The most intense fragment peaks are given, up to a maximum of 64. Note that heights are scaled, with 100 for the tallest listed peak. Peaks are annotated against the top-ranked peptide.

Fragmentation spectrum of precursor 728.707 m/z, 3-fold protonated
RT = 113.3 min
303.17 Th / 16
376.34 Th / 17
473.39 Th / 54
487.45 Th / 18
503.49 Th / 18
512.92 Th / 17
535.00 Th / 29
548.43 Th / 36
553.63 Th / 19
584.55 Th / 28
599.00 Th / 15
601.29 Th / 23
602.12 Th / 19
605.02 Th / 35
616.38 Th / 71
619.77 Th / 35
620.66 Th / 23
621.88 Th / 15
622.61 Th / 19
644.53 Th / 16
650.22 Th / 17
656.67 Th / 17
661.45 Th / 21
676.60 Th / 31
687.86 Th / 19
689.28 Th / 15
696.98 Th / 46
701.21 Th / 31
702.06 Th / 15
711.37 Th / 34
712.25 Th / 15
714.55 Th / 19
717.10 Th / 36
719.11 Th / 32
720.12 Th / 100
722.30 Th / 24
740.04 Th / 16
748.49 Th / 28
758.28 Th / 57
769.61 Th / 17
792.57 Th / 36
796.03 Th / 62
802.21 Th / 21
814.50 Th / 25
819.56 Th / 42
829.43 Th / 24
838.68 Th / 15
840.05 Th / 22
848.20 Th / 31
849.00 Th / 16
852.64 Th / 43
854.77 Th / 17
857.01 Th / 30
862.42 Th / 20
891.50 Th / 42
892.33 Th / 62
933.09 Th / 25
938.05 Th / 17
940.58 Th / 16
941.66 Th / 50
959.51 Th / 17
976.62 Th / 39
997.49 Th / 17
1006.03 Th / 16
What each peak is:
- 616.38: y11++
- 892.33: b14++
- 473.39: y4+
- 941.66: b15++
- 976.62: y8+
- 792.57: b12++
- 548.43: b8++
- 605.02: b9++
- 719.11: b11++
- 848.20: y15++
- 748.49: y6+
- 601.29: y5+
- 862.42: y7+
- 303.17: y2+
What it could be:
* [TMT6plex]-LM[Oxidation]NDFSAALNNFQAVQR [very strong, 99%]
Mods: a TMT 6/10/11-plex tag on the N-terminus and oxidation on M2; Molecular formula: C92[13C]4H151N26[15N]O29S; Cleavages seen: 10 of 16; Protein: Syntaxin-12 (STX12, Q86Y82); Position in protein: 106-122; Taxon: Homo sapiens; Order not fixed by the main ion series: L1-M2, N3-S6, Q16-R17

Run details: The sample comes from Homo sapiens. Recorded for this sample: fraction: 2. Proteolysis: trypsin. Instrument used: Orbitrap Fusion Lumos. Fragmentation used: CID. Low-resolution MS/MS; allow 0.5 m/z on fragment masses.